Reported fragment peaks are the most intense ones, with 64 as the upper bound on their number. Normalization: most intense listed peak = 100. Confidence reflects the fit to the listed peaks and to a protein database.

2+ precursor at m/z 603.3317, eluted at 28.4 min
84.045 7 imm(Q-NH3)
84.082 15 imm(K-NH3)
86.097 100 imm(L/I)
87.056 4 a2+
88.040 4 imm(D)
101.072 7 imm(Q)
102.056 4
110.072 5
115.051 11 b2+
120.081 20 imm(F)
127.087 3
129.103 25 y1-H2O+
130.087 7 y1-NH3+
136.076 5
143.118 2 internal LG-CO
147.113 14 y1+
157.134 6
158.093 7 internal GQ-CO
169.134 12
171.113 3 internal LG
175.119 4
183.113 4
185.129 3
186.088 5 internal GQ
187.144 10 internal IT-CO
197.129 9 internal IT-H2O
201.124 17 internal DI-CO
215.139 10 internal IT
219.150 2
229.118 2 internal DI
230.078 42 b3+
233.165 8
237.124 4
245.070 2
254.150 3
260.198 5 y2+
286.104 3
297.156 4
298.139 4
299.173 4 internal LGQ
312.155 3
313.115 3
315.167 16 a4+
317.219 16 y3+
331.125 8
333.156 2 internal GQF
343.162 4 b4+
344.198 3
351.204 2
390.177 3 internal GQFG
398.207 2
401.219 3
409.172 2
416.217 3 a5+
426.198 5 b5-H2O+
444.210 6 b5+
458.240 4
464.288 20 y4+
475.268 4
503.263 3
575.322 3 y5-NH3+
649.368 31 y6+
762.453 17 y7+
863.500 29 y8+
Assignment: GGDITLGQFGLK
ID confidence: 0.99
Elemental formula: C54H88N14O17
Theoretical neutral mass: 1204.6452 Da
Precursor error: +3.0 ppm
Bond coverage: 9 of 11
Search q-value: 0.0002
Species: Nitrospira moscoviensis
Measured neutral mass: 1204.649 Da
Residues whose order the peaks leave open: G7-Q8

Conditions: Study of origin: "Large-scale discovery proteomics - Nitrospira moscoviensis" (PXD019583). Organism: Nitrospira moscoviensis. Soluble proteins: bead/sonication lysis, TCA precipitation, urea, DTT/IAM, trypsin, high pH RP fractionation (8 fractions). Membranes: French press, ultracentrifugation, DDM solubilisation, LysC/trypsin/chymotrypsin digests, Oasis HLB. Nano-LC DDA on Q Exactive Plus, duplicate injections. Sample conditions: strain: M-1; genome: NZ_CP011801.1; material: cells; medium: NOB mineral salts medium with nitrite; setting: membrane bioreactor, steady state; extract: membrane protein fraction (DDM solubilised). The enzyme used for digestion was trypsin.